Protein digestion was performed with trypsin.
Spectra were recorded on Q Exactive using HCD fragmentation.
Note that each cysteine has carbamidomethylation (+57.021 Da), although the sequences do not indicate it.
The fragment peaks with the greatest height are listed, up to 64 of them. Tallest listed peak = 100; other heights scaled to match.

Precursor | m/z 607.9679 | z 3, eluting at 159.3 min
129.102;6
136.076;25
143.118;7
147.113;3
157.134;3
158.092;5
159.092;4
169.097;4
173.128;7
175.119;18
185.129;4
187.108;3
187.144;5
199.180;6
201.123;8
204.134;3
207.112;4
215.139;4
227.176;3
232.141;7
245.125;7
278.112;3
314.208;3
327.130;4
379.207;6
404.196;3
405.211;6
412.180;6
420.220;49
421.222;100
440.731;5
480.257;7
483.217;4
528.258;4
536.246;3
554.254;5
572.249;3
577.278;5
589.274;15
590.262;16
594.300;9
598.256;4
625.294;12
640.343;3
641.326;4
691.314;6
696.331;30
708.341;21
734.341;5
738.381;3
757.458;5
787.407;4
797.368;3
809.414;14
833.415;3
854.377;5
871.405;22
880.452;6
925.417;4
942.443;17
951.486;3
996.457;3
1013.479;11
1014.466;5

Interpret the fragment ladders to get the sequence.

With m/z 607.9679 and charge 3+, the precursor has a neutral mass of 1820.882 Da.

y series, read from the C-terminus, beginning at water plus a proton (19.018):
y1 175.119: +156.101 = R
y2 232.141: +57.022 = G
y3 379.207: +147.066 = F
y4 480.257: +101.050 = T
y5 594.300: +114.043 = N
y6 708.341: +114.041 = N
y7 871.405: +163.064 = Y
y8 942.443: +71.038 = A
y9 1013.479: +71.036 = A
Step from the last y ion to MH+: 808.41 = residues not identified by this step

Here is the b series, read from the N-terminus and starting from a proton (1.007):
b2 169.097: +168.090 = a gap that may be A + P (this step gives no order)
b? 483.217: +314.120 = a gap that may be Q + W (this step gives no order)
b? 554.254: +71.037 = A
b? 625.294: +71.040 = A
b? 696.331: +71.037 = A
b? 809.414: +113.083 = L/I
b? 880.452: +71.038 = A
b? 951.486: +71.034 = A

Putting the steps together: (168.090 Da)(314.120 Da)AAALAAYNNTFGR. This is not a full sequence. Mass does not tell L from I, so L stands for either.

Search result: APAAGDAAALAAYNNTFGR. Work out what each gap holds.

168.090 Da is AP, whose residues add up to 168.090.
314.120 Da is AAGD, whose residues add up to 314.123.
The whole peptide comes to 1820.881 Da, against 1820.882 measured.

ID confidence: confident, 99%
Peak assignments:
  696.331 b9
  136.076 imm. Y
  871.405 y7
  708.341 y6
  175.119 y1
  942.443 y8
  809.414 b10
  625.294 b8
  1013.479 y9
  594.300 y5
  480.257 y4
  232.141 y2
  880.452 b11
  691.314 y6-NH3
  379.207 y3
  412.180 int. PAAGD
  554.254 b7
  854.377 y7-NH3
  158.092 y1-NH3
  577.278 y5-NH3
  528.258 y16+++
  483.217 b6
  925.417 y8-NH3
  169.097 b2
  185.129 int. AL
  536.246 b7-H2O
  951.486 b12
  278.112 int. YN
  996.457 y9-NH3
  157.134 int. AL-CO